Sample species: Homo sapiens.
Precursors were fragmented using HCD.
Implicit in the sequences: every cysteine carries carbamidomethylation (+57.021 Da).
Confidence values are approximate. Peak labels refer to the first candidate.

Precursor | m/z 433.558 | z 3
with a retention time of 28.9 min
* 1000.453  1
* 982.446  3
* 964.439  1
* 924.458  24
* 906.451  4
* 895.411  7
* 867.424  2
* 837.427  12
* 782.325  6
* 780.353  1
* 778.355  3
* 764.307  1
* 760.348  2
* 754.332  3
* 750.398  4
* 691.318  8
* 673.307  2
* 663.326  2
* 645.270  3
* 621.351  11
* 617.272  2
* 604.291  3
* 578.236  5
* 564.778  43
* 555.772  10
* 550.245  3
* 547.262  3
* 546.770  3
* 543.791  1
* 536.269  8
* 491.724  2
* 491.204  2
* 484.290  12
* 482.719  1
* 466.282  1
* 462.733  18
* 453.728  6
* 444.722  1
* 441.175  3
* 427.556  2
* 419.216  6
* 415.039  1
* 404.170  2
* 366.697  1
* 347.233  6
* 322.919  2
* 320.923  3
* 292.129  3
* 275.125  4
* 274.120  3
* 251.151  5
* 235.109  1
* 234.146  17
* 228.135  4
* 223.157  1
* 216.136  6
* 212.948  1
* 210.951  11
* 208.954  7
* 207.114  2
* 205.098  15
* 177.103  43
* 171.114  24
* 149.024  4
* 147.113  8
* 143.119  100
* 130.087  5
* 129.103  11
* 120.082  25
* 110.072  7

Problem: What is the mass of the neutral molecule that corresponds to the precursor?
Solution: Multiplying (m/z − 1.00728) by 3 gives a neutral mass of 1297.652 Da.

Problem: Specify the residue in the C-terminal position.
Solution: Lysine (K)

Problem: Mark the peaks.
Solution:
* 147.113 = y1
* 234.146 = y2
* 347.233 = y3
* 484.290 = y4
* 621.351 = y5
* 750.398 = y6
* 837.427 = y7
* 419.216 = y7++
* 924.458 = y8
* 462.733 = y8++
* 536.269 = y9++
* 564.778 = y10++
* 171.114 = b2
* 228.135 = b3
* 129.103 = y1-H2O
* 130.087 = y1-NH3
* 216.136 = y2-H2O
* 466.282 = y4-H2O
* 366.697 = y6-H2O++
* 906.451 = y8-H2O
* 453.728 = y8-H2O++
* 555.772 = y10-H2O++
* 143.119 = a2
* 427.556 = prec-H2O+++
* 177.103 = int(GF-CO)
* 205.098 = int(GF)
* 207.114 = int(FS-CO)
* 223.157 = int(HL-CO)
* 235.109 = int(FS)
* 251.151 = int(HL)
* 274.120 = int(GFS-H2O)
* 275.125 = int(HH)
* 292.129 = int(GFS)
* 404.170 = int(EHH)
* 441.175 = int(SSEH)
* 491.204 = int(SEHH)
* 110.072 = Imm-H
* 120.082 = Imm-F

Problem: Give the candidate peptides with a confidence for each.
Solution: GLGFSSEHHLSK
Chance of being right: 0.99

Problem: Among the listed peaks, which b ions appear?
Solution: b2 and b3.

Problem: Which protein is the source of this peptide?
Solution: Homer protein homolog 1 (HOMER1, Q86YM7), residues 87 to 98.